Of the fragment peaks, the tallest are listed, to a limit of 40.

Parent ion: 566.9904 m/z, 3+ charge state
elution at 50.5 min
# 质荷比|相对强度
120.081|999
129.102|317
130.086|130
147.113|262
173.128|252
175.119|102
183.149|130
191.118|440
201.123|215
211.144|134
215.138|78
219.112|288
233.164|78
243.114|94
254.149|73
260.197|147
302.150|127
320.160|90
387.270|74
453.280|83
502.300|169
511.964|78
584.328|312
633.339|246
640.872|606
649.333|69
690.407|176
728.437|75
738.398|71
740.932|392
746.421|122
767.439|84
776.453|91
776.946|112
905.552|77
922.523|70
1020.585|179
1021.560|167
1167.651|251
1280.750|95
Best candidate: FATVIFDQTRFLLK
How sure: confident, 99%
PTMs: none; Explained intensity: 74%; Bonds covered: 9 of 13; Measured neutral mass: 1697.949 Da
Peak assignments:
120.081 → F immonium
129.102 → y1-H2O
130.086 → y1-NH3
147.113 → y1
173.128 → int. TV-CO
191.118 → a2
201.123 → int. TV
219.112 → b2
260.197 → y2
302.150 → b3-H2O
320.160 → b3
453.280 → y7^2
584.328 → y9^2
640.872 → y10^2
690.407 → y11^2
740.932 → y12^2
767.439 → y13-H2O^2
776.453 → y13^2
905.552 → y7
1020.585 → y8
1167.651 → y9
1280.750 → y10

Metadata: Recorded for this sample: run type: standard. Note that fragmentation was by HCD. These are synthetic peptides, not a digest.